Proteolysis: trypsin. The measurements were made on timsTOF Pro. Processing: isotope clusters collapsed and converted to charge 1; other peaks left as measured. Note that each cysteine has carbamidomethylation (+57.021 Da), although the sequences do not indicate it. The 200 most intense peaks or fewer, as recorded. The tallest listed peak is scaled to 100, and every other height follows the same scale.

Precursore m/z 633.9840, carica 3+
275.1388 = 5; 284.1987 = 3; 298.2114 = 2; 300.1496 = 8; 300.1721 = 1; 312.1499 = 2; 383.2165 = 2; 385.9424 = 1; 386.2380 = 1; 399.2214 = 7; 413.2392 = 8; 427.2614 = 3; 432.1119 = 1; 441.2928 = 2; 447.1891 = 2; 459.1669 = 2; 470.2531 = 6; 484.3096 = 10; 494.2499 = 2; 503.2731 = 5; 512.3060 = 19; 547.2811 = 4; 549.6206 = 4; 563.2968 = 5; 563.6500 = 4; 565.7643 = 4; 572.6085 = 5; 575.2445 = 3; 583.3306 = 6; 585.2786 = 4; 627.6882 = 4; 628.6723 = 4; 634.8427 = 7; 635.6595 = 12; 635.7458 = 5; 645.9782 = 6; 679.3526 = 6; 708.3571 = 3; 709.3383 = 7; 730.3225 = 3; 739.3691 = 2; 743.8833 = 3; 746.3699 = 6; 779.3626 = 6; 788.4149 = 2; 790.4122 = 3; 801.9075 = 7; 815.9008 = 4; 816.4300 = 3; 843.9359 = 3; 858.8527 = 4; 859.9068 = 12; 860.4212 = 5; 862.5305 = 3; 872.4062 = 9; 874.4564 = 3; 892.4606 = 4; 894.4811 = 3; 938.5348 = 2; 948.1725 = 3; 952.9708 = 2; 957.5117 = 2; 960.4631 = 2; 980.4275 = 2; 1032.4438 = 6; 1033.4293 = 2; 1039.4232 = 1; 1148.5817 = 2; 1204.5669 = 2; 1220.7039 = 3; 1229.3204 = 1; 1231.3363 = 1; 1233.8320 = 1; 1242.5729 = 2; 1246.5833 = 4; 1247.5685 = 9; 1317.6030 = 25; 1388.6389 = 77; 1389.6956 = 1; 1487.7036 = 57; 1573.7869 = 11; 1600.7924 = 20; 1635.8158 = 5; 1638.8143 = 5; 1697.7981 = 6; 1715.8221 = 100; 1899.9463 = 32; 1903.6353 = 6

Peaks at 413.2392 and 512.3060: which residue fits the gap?
The spacing comes out at 99.0668. That corresponds to valine (V), residue mass 99.0684.

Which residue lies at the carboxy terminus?
Arginine [R].

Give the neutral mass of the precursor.
It comes to 1898.930 Da, via (m/z − 1.00728) × 3.

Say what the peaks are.
383.2165	y3 +HAR
709.3383	y5 +YY
872.4062	y6 +Y
1032.4438	y7 +C
1246.5833	y8 +K(hib)
1317.6030	y9 +A
1388.6389	y10 +A
1487.7036	y11 +V
1600.7924	y12 +L
1715.8221	y13 +D
572.6085	y13^3
300.1496	b3 +ALD
413.2392	b4 +L
512.3060	b5 +V
1697.7981	y13-H2O
484.3096	a5
1899.9463	precursor
284.1987	internal LVA
399.2214	internal DLVA

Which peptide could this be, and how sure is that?
ALDLVAAK(hib)CYYYHAR
Confidence in the match: high, 90%